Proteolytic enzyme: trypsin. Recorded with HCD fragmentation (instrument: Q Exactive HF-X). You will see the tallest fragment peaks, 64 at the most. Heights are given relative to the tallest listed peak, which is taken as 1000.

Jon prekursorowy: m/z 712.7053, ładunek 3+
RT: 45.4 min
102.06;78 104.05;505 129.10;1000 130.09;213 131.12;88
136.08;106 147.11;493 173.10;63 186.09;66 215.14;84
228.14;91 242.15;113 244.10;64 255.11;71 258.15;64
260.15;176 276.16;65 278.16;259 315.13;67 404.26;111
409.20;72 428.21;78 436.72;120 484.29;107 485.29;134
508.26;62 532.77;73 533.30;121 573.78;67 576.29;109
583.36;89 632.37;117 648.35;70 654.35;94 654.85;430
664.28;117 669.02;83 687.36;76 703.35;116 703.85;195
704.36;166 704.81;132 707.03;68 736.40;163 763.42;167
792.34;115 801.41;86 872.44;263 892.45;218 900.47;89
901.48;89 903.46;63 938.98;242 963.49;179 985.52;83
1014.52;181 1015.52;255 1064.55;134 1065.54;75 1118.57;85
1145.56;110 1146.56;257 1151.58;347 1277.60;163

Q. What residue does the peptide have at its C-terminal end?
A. Lysine (K).

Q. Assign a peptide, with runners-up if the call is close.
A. MKANELNALSTAEMVEKEK
Probability: 0.99
Alternative assignments: none close

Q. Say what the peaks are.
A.
102.06,E immonium
104.05,M immonium
129.10,y1-H2O
130.09,y1-NH3
147.11,y1
173.10,int(TA)
186.09,int(AN)
228.14,int(LN)
244.10,int(NE)
258.15,y2-H2O
260.15,b2
276.16,y2
315.13,int(ANE)
404.26,y3
428.21,b8-NH3^2+
436.72,b8^2+
532.77,y9^2+
533.30,y4
576.29,y10^2+
632.37,y5
669.02,y18^3+
687.36,b6
707.03,precursor-NH3^3+
763.42,y6
801.41,b7
872.44,b8
892.45,y7
903.46,y16^2+
938.98,y17^2+
963.49,y8
985.52,b9
1064.55,y9
1151.58,y10